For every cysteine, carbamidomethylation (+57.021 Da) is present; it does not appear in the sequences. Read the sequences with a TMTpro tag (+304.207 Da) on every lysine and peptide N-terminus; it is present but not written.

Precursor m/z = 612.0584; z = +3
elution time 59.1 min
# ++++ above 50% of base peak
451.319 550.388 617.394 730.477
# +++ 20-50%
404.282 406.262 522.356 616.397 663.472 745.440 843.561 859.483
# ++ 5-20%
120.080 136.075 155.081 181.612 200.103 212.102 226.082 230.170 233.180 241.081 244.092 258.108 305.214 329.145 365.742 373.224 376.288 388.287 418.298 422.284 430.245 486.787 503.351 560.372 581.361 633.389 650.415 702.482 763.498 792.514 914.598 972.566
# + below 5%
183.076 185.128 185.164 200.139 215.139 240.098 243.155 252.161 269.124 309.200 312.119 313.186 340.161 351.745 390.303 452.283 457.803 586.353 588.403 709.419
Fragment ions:
451.319,y1
550.388,y2
663.472,y3
792.514,y4
404.282,b1
503.351,b2
560.372,b3
617.394,b4
730.477,b5
843.561,b6
914.598,b7
376.288,a1
702.482,a5
185.128,internal-LA
200.103,internal-AQ
240.098,internal-QE-H2O
258.108,internal-QE
313.186,internal-LAQ
329.145,internal-AQE
305.214,cleaved tag
Call: VVGGILAQEIVK (0.99)
Elemental formula: C72[13C]14H150N16[15N]4O22; Calculated mass: 1833.1585 Da; Matched intensity: 55%; Bond coverage: 11 of 11; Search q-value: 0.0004; Protein: SUMO-activating enzyme subunit 1 (SAE1, Q9UBE0); Taxon: Homo sapiens; Observed mass: 1833.153 Da; Order not fixed by the main ion series: none

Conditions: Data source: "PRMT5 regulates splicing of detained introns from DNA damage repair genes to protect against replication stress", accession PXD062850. Source organism: Homo sapiens. Recorded for this sample: material: Merkel cell carcinoma cells. Digestion enzyme: trypsin. Run on Orbitrap Eclipse, fragmented with HCD.